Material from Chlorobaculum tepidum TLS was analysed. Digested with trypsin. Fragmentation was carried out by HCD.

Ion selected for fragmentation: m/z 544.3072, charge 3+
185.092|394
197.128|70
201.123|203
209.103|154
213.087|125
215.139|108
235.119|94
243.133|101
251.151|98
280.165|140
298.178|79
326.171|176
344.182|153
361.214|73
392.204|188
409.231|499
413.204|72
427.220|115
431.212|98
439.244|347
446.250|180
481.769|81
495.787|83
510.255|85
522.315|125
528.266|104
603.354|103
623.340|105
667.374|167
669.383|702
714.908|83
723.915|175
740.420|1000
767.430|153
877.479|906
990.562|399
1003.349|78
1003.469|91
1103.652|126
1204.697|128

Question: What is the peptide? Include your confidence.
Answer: {"PSIETLLHAFLPHR": 0.99}

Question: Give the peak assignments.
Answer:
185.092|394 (b2)
197.128|70 (int. TL-H2O)
201.123|203 (int. SI)
209.103|154 (int. HA)
213.087|125 (?)
215.139|108 (int. TL)
235.119|94 (int. PH)
243.133|101 (int. IE)
251.151|98 (int. LH)
280.165|140 (b3-H2O)
298.178|79 (b3)
326.171|176 (int. IET-H2O)
344.182|153 (int. IET)
361.214|73 (?)
392.204|188 (y3-NH3)
409.231|499 (y3)
413.204|72 (?)
427.220|115 (b4)
431.212|98 (int. SIET)
439.244|347 (y7++)
446.250|180 (b8++)
481.769|81 (b9++)
495.787|83 (y8++)
510.255|85 (b5-H2O)
522.315|125 (y4)
528.266|104 (b5)
603.354|103 (?)
623.340|105 (b6-H2O)
667.374|167 (y11++)
669.383|702 (y5)
714.908|83 (y12-H2O++)
723.915|175 (y12++)
740.420|1000 (y6)
767.430|153 (y13++)
877.479|906 (y7)
990.562|399 (y8)
1003.349|78 (?)
1003.469|91 (?)
1103.652|126 (y9)
1204.697|128 (y10)

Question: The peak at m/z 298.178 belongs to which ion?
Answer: The annotation at m/z 298.178 is b3, which stands for the first 3 residues (PSI), charge 1+.